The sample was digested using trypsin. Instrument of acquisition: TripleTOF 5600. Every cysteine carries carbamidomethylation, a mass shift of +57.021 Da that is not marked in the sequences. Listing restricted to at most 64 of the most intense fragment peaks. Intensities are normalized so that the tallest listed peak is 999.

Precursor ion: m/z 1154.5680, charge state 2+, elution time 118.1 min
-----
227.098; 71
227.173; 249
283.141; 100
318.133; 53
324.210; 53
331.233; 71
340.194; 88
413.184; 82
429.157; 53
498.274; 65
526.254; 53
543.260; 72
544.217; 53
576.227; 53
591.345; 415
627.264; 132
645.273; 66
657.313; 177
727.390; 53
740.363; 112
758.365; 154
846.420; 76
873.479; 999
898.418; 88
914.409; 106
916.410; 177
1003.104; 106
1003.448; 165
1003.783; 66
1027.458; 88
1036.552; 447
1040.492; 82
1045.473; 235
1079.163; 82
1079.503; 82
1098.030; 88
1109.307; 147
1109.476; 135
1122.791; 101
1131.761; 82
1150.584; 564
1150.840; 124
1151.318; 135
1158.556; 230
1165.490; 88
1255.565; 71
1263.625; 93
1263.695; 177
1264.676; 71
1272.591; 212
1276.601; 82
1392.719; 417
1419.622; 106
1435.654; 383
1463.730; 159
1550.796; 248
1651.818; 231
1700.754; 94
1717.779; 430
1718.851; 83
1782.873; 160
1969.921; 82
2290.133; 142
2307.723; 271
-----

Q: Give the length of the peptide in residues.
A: Residues: 20.

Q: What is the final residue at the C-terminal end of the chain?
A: K, that is, lysine.

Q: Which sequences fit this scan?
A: LPEWMTSAELNYPGQPYLAK (0.99)

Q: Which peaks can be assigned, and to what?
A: int PGQ 283.141, y3+ 331.233, int PEW 413.184, int PGQPY 543.260, y5+ 591.345, int PEWMT 645.273, b5+ 657.313, b6+ 758.365, y8+ 873.479, b8-H2O+ 898.418, b8+ 916.410, b9-H2O+ 1027.458, y9+ 1036.552, y18-H2O++ 1040.492, b9+ 1045.473, y19++ 1098.030, y10+ 1150.584, b10+ 1158.556, b11-NH3+ 1255.565, y11+ 1263.695, b11+ 1272.591, y12+ 1392.719, b12+ 1435.654, y13+ 1463.730, y14+ 1550.796, y15+ 1651.818, b15-NH3+ 1700.754, b15+ 1717.779, y16+ 1782.873